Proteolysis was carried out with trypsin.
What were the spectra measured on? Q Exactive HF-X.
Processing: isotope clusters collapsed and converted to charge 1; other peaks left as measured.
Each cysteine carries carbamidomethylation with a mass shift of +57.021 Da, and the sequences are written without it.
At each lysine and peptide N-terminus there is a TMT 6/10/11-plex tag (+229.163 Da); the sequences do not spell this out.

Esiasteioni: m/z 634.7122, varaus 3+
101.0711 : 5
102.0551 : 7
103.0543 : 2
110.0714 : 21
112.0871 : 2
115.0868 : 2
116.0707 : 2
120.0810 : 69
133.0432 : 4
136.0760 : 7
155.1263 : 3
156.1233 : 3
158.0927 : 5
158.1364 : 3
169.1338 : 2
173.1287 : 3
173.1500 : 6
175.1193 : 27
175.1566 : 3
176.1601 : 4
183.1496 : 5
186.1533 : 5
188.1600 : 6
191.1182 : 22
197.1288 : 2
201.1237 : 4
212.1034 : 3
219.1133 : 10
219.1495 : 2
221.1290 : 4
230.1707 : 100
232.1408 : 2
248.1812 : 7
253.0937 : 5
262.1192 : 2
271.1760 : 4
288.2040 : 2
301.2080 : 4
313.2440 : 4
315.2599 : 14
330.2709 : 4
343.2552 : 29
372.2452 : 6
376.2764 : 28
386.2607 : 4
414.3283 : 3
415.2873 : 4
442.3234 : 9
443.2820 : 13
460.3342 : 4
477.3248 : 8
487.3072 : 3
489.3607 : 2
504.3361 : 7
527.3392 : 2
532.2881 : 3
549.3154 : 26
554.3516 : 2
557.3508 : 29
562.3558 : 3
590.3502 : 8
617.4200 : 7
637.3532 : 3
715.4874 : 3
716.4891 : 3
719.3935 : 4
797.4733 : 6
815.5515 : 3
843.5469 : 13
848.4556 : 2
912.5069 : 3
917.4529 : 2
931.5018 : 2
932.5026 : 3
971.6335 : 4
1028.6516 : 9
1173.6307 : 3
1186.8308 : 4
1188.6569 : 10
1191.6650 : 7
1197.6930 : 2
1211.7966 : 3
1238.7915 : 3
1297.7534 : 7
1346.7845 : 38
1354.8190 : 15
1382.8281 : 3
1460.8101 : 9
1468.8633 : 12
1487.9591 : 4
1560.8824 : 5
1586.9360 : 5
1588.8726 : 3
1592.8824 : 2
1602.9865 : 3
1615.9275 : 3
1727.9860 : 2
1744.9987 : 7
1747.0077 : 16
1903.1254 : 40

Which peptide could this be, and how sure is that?
LVN(deam)GKGPLDNFLR (prob. 99%)

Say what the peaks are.
imm(R-NH3) at 112.0871; imm(F) at 120.0810; y1-NH3 at 158.0927; y1 at 175.1193; intact tag at 230.1707; y2-NH3 at 271.1760; y2 at 288.2040; a1 at 315.2599; b1 at 343.2552; a2 at 414.3283; b2 at 442.3234; y4-NH3 at 532.2881; y4 at 549.3154; b7-H2O^2 at 554.3516; b3 at 557.3508; y8 at 931.5018; b5 at 971.6335; b6 at 1028.6516; b8 at 1238.7915; y11 at 1460.8101

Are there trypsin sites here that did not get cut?
1 missed: after K5.

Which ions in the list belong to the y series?
y1, y2, y4, y8 and y11.

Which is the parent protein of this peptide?
Chromatin assembly factor 1 subunit A (CHAF1A, Q13111), residues 91 to 103.

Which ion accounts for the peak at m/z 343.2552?
m/z 343.2552, ion b1, the first residue (L), charge 1+.